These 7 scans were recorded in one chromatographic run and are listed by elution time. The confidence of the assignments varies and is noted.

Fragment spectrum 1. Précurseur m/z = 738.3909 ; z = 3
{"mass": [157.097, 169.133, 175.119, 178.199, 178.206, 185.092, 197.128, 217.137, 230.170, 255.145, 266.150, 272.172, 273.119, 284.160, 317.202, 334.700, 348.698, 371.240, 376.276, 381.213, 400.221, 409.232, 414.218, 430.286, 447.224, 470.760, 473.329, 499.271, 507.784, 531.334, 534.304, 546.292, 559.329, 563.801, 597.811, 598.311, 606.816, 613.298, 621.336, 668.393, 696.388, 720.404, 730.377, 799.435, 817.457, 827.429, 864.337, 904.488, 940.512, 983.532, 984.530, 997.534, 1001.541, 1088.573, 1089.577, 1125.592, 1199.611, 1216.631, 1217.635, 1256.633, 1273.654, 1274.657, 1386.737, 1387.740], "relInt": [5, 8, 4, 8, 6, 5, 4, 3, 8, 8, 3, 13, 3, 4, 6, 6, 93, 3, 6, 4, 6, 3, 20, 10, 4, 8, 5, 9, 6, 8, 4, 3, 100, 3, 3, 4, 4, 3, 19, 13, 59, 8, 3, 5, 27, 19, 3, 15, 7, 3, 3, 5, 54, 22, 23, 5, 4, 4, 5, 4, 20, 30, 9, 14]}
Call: [+229.1629]-SLEHMLGQSPSPVSYVPR [99%]
Peptide ends: one end was not made by the enzyme
Peak annotations:
157.097	int. SP-CO
169.133	int. PV-CO
175.119	y_1
185.092	int. SP
197.128	int. PV
230.170	cleaved tag
255.145	y_2-NH3
266.150	int. SPV-H2O
272.172	y_2
273.119	int. GQS
284.160	int. SPV
317.202	b_1
348.698	b_4++
371.240	y_3
381.213	int. PSPV
409.232	y_7++
414.218	b_5++
430.286	b_2
447.224	int. PVSY
470.760	b_6++
499.271	b_7++
531.334	a_3
534.304	y_4
546.292	int. PVSYV
559.329	b_3
597.811	b_9-H2O++
598.311	b_9-H2O++ iso1
606.816	b_9++
621.336	y_5
668.393	a_4
696.388	b_4
720.404	y_6
799.435	a_5
817.457	y_7
827.429	b_5
904.488	y_8
940.512	b_6
983.532	y_9-H2O
984.530	y_9-H2O iso1
997.534	b_7
1001.541	y_9
1088.573	y_10
1089.577	y_10 iso1
1125.592	b_8
1199.611	y_11-NH3
1216.631	y_11
1217.635	y_11 iso1
1256.633	y_12-NH3
1273.654	y_12
1274.657	y_12 iso1
1386.737	y_13
1387.740	y_13 iso1

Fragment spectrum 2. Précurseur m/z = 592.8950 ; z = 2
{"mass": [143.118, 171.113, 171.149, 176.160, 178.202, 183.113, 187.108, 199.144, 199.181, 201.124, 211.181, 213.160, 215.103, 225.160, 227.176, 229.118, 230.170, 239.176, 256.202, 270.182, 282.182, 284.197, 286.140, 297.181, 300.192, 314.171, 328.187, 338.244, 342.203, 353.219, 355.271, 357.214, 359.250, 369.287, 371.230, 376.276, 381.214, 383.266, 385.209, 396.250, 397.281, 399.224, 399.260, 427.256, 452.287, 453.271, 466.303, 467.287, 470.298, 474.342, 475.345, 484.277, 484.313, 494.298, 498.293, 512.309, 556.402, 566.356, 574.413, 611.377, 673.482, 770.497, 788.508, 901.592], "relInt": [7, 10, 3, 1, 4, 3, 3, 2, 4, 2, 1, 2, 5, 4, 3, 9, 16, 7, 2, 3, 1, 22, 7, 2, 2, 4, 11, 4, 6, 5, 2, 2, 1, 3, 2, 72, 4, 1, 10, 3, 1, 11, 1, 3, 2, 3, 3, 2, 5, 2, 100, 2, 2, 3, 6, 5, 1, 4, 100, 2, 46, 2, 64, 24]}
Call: LGILDVVVK[+229.1629] [99%]
Peak annotations:
143.118	a_2
171.113	b_2
171.149	int. VV-CO
187.108	int. DV-CO
199.144	int. VV
199.181	int. IL-CO
201.124	int. LD-CO
215.103	int. DV
227.176	int. IL
229.118	int. LD
230.170	cleaved tag
256.202	a_3
284.197	b_3
314.171	int. DVV
328.187	int. LDV
342.203	int. ILD
359.250	y_1-NH3
369.287	a_4
376.276	y_1
397.281	b_4
399.224	int. GILD
427.256	int. LDVV
475.345	y_2
484.313	a_5
494.298	b_5-H2O
512.309	b_5
556.402	y_3-H2O
574.413	y_3
611.377	b_6
673.482	y_4
770.497	y_5-H2O
788.508	y_5
901.592	y_6

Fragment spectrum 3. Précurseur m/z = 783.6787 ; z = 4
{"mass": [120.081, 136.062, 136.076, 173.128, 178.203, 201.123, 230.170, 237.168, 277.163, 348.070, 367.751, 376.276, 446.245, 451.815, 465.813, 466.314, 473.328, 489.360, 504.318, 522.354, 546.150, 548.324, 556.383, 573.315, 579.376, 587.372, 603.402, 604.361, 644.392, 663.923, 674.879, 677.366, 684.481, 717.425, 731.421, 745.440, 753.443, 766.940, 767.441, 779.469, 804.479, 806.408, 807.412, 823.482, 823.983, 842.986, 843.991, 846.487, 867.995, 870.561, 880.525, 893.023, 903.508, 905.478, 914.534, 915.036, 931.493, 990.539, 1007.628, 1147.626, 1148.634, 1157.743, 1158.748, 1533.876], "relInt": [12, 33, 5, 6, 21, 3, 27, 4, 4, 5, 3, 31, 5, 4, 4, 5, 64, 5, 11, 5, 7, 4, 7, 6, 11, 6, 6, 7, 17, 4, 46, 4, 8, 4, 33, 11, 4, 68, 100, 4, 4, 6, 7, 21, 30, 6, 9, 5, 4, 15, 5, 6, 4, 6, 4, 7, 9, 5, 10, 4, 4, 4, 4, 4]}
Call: [+229.1629]-SELTAGSTWHAAGLTTYFHPGINLK[+229.1629] picked at isotope +1 [80%]; alternatively other [20%]
Peak annotations:
120.081	Imm-F
136.076	Imm-Y
230.170	cleaved tag
376.276	y_1
446.245	b_2
489.360	y_2
504.318	y_7++
603.402	y_3
731.421	b_5
870.561	y_6
1007.628	y_7

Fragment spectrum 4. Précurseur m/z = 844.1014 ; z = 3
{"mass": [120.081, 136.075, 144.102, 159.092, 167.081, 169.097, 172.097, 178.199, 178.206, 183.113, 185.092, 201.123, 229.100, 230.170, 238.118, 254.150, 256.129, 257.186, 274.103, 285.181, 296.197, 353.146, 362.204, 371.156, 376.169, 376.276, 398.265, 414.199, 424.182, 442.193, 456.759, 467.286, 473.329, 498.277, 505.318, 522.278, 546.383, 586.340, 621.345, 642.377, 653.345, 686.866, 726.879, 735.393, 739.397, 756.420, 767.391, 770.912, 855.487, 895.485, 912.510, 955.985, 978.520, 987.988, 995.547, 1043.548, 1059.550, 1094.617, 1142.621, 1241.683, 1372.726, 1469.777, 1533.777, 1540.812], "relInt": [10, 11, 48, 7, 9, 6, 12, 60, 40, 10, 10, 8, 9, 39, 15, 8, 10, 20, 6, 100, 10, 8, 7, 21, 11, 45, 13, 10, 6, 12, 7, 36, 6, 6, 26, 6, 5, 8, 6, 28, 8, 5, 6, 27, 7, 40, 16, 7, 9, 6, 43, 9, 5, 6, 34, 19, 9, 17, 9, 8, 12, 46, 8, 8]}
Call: none found

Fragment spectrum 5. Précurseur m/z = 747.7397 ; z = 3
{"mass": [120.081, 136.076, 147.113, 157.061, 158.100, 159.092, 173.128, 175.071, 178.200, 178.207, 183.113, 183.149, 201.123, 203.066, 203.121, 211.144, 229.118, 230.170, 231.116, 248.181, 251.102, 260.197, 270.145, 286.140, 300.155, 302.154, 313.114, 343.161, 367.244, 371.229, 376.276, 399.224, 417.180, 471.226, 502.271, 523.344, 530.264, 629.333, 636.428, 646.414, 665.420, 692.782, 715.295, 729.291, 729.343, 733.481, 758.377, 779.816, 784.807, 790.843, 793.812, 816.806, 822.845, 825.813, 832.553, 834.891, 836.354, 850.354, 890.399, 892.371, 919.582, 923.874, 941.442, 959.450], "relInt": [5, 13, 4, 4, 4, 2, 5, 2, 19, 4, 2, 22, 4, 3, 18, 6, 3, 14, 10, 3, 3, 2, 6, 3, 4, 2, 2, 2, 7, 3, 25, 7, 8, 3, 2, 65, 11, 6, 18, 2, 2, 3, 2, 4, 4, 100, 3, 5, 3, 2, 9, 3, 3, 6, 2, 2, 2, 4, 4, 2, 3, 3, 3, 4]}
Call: MVADLVENSYSISVPIFK[+229.1629] [99%]
Peak annotations:
120.081	Imm-F
136.076	Imm-Y
173.128	int. SI-CO
183.113	int. SI-H2O
183.149	int. PI-CO
201.123	int. SI
203.121	a_2
211.144	int. PI
229.118	int. DL
230.170	cleaved tag
231.116	b_2
251.102	int. SY
286.140	int. VAD
300.155	int. ADL
302.154	b_3
343.161	int. VEN
367.244	y_4++
376.276	y_1
399.224	int. VADL
417.180	b_4
502.271	a_5
523.344	y_2
530.264	b_5
629.333	b_6
636.428	y_3
733.481	y_4
758.377	b_7
832.553	y_5
919.582	y_6
941.442	b_9-H2O
959.450	b_9

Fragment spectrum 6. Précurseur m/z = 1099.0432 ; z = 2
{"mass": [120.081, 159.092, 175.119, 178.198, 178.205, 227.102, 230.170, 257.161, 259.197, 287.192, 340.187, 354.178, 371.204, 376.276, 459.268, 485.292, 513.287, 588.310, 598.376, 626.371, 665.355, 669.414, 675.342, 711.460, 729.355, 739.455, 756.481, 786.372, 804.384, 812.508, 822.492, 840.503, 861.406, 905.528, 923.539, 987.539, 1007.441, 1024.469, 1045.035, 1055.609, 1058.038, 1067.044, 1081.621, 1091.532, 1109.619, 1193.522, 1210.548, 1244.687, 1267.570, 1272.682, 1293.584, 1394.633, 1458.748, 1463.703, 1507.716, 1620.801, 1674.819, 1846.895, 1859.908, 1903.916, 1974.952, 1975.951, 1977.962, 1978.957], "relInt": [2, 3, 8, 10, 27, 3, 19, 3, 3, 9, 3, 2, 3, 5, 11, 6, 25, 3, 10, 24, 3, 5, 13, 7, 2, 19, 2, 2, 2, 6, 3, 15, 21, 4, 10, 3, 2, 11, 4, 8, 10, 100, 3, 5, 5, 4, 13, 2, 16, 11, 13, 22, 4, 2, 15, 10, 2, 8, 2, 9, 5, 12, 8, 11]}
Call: no confident match

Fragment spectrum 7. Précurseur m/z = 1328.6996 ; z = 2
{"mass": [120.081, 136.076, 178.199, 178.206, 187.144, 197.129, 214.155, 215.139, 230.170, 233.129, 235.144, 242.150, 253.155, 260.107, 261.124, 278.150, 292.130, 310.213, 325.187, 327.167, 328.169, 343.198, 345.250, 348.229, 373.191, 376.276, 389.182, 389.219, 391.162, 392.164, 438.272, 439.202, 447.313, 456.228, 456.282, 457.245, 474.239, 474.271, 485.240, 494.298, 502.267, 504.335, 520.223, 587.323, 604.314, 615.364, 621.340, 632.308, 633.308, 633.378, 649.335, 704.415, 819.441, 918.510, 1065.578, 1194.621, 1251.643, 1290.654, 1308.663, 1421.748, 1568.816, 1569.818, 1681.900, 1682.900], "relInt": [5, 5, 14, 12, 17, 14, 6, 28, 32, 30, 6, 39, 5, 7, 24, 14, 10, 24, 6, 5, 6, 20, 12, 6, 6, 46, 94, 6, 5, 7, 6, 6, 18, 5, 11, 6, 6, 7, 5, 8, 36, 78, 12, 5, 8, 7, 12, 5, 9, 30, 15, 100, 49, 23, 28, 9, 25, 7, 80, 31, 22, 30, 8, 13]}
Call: LTLQMPYQLFIGGEFVDAEGAK[+229.1629] [99%]
Peak annotations:
120.081	Imm-F
136.076	Imm-Y
187.144	a_2
197.129	b_2-H2O
214.155	int. LQ-CO
215.139	b_2
230.170	cleaved tag
233.129	int. PY-CO
242.150	int. LQ
260.107	int. QM
261.124	int. PY
292.130	int. YQ
310.213	b_3-H2O
325.187	int. TLQ-H2O
343.198	int. TLQ
373.191	int. LQM
376.276	y_1
389.182	int. PYQ
389.219	int. QLF
391.162	int. GGEF
392.164	int. MPY
438.272	b_4-H2O
447.313	y_2
456.282	b_4
474.239	int. TLQM
502.267	int. PYQL
504.335	y_3
520.223	int. QMPY
587.323	b_5
615.364	y_4-H2O
633.378	y_4
649.335	int. PYQLF
704.415	y_5
819.441	y_6
918.510	y_7
1065.578	y_8
1194.621	y_9
1251.643	y_10
1290.654	y_11-H2O
1308.663	y_11
1421.748	y_12
1568.816	y_13
1569.818	y_13 iso1
1681.900	y_14
1682.900	y_14 iso1

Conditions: Sample origin: Mus musculus. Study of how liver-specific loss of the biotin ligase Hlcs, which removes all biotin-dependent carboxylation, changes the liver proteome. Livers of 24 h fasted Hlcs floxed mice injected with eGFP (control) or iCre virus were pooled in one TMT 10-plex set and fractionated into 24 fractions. Sample conditions: run type: fraction series; material: liver; genotype: Hlcs floxed; time: 24 h fasted; tmt mix: eGFP-injected control and iCre-injected Hlcs liver knockout; fraction: 8. Protein cleavage by trypsin. These are HCD spectra acquired on Orbitrap Fusion Lumos.